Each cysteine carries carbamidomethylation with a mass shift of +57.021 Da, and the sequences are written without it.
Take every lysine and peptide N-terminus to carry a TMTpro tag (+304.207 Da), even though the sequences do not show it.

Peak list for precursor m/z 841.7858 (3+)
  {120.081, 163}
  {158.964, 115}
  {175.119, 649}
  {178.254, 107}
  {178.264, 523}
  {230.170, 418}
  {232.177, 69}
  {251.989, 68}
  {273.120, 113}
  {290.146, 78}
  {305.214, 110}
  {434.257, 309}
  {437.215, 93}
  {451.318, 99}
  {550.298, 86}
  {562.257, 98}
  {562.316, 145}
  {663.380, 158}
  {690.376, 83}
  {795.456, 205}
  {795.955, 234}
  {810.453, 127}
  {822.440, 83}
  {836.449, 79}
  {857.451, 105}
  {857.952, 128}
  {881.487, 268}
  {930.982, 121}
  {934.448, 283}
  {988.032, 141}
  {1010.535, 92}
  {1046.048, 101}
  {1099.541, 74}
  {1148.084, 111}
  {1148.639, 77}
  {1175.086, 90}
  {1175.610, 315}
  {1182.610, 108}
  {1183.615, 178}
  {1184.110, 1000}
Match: EQQEDFKEAFLLFDR
Estimated confidence: confident
Calculated mass: 2522.3302 Da; Precursor error: +2.1 ppm; Explained intensity: 48%; Protein: Myosin light chain 1/3, skeletal muscle isoform (Myl1, P05977); Organism: Mus musculus; Neutral mass: 2522.336 Da; Stretches of unproven order: E4-D5, F6-K7
Matched peaks: imm F 120.08, y1 175.12, y2-NH3 273.12, y2 290.15, cleaved tag 305.21, b1 434.26, y3 437.22, y4 550.30, b2 562.32, y5 663.38, b3 690.38, y10^2 795.46, y10^2+i 795.96, y6 810.45, b9^2 857.45, b9^2+i 857.95, y7 881.49, b10^2 930.98, b5 934.45, y8 1010.54

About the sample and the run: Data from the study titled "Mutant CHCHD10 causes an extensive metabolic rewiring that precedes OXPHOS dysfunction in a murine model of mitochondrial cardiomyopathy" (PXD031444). Sample source (organism): Mus musculus. Conditions of this sample: material: heart. Cleavage enzyme: trypsin. Fragment spectra were generated by HCD and measured on Orbitrap Fusion Lumos.